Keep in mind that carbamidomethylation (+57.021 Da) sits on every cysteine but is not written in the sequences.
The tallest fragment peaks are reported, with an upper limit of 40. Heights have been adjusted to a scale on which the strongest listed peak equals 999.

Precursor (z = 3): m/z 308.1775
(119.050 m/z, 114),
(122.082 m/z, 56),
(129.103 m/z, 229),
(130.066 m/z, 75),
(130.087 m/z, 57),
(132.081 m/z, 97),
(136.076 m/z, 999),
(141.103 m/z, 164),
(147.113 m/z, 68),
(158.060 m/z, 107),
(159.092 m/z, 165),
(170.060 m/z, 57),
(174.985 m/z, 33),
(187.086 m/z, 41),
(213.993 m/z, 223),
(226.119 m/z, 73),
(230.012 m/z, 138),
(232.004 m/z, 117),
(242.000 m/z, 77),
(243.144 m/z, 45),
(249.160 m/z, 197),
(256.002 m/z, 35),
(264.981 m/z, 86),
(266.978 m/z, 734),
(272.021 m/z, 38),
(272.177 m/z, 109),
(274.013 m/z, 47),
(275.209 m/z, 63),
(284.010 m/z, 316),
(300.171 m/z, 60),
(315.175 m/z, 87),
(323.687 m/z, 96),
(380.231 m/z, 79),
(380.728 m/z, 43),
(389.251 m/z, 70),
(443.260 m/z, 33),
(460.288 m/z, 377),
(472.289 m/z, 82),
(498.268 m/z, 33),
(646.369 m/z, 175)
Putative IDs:
1) YLWANKK: confident, 99%
Precursor mass error: +3.7 ppm | Backbone bonds with an ion: 6 of 6 | Protein: Cyclic nucleotide-gated channel alpha-3 (CNGA3, Q16281) | Location: 443-449 | Protein's organism: Homo sapiens | Residues the ladder does not order: none
Peaks accounted for: 129.103 [y1-18], 130.087 [y1-17], 136.076 [imm(Y)], 147.113 [y1], 159.092 [imm(W)], 243.144 [int NK], 249.160 [a2], 272.177 [int LW-28], 275.209 [y2], 300.171 [int LW], 315.175 [y5-17^2], 323.687 [y5^2], 380.231 [y6^2], 389.251 [y3], 443.260 [y4-17], 460.288 [y4], 646.369 [y5]

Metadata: The sample was obtained from Homo sapiens. Fragmentation was done with HCD.